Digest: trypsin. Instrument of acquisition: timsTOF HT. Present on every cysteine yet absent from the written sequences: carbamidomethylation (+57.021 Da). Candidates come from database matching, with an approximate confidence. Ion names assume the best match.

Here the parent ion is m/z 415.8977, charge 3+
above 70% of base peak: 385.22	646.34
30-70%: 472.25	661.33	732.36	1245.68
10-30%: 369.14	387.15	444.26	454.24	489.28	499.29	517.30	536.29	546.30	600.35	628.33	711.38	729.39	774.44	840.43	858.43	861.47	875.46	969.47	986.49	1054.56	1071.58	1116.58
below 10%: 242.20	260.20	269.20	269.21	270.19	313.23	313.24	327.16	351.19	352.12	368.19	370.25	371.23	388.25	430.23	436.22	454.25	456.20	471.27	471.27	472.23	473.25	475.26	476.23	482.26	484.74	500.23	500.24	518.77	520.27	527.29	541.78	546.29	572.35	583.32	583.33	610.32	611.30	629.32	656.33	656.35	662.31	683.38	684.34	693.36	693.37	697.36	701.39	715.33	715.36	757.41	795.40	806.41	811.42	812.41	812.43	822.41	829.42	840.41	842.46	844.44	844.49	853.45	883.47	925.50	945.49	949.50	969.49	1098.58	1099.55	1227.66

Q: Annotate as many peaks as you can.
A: a2 (242.20) | y2 (260.20) | b2 (270.19) | b3-NH3 (368.19) | int EEQ-H2O (369.14) | y3-H2O (370.25) | y3-NH3 (371.23) | b3 (385.22) | int EEQ (387.15) | y3 (388.25) | a4 (444.26) | b4-H2O (454.24) | b4 (472.25) | b8-H2O 2+ (484.74) | y4-H2O (499.29) | int EEQL (500.24) | y4 (517.30) | y9-H2O 2+ (536.29) | b9-NH3 2+ (541.78) | a5 (572.35) | b5-NH3 (583.32) | b5 (600.35) | y5-H2O (628.33) | y5-NH3 (629.32) | y5 (646.34) | b6-H2O (711.38) | b6 (729.39) | y6-NH3 (757.41) | y6 (774.44) | y7-NH3 (844.44) | b7 (858.43) | y7 (861.47) | b8-NH3 (969.47) | b8 (986.49) | y9-H2O (1071.58) | prec (1245.68)

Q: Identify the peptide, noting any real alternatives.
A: RLDSKEEQLK, 99%

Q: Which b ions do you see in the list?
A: b2, b3, b4, b5, b6, b7 and b8.

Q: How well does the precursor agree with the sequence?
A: Against the calculated m/z of 415.8981, the error is -1.0 ppm.

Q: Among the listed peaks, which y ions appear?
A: y2, y3, y4, y5, y6 and y7.